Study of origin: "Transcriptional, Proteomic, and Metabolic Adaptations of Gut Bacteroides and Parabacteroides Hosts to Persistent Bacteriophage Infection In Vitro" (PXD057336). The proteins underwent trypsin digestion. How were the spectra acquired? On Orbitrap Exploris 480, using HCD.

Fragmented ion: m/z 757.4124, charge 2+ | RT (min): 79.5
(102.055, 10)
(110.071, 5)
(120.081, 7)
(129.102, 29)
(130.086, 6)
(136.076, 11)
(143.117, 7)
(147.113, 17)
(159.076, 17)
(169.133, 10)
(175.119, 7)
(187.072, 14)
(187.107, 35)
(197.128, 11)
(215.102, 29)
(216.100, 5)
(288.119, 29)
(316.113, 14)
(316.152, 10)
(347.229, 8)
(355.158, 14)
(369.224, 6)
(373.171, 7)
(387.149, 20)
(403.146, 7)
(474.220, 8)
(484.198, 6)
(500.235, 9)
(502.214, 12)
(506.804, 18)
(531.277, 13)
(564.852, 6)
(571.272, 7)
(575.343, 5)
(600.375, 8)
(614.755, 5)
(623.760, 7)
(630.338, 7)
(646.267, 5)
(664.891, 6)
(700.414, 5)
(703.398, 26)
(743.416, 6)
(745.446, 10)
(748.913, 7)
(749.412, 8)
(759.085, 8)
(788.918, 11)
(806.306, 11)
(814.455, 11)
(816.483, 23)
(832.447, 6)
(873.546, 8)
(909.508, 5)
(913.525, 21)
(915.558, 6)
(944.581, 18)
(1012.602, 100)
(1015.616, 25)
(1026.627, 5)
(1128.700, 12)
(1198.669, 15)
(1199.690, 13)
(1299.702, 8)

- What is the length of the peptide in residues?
  A total of 15 residues.

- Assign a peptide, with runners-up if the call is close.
  1. DVTGEPVIGASVLEK - near certain, 99%

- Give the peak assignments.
  102.055: imm(E), 129.102: y1-H2O, 130.086: y1-NH3, 147.113: y1, 159.076: internal TG, 169.133: internal PV-CO, 187.107: a2, 197.128: internal PV, 215.102: b2, 288.119: internal TGE, 316.152: b3, 355.158: b4-H2O, 373.171: b4, 474.220: a5, 484.198: b5-H2O, 502.214: b5, 506.804: y10++, 575.343: y5, 703.398: y7, 816.483: y8, 915.558: y9, 1012.602: y10, 1198.669: y12, 1299.702: y13
Likely also present: DAEALAAKLEGVSLK, charge 2, m/z 757.92; its peaks: 187.072: b2, 316.113: b3, 347.229: y3, 387.149: b4, 500.235: b5, 571.272: b6, 745.446: y7, 944.581: y9, 1015.616: y10, 1128.700: y11